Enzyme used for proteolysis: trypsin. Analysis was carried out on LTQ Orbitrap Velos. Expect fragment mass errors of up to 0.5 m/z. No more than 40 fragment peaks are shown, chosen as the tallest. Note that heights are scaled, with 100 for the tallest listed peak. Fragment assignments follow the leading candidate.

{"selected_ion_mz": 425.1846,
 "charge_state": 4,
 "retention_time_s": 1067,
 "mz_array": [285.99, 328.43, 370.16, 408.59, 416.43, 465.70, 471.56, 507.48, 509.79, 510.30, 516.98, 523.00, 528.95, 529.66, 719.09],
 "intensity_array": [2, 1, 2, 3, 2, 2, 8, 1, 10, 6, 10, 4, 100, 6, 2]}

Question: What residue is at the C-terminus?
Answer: M, methionine.

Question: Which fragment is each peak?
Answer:
| m/z | ion |
|---|---|
| 509.79 | y(12)^3+ |
| 528.95 | y(13)^3+ |
| 408.59 | b(10)^3+ |
| 516.98 | b(13)^3+ |
| 471.56 | b(12)^3+ or y(11)^3+ |

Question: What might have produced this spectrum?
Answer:
1. IGDQWDKQHDMGHM (confidence 99%)

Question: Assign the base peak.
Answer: Peak at m/z 528.95, assigned y(13)^3+: the last 13 residues (GDQWDKQHDMGHM), charge 3+.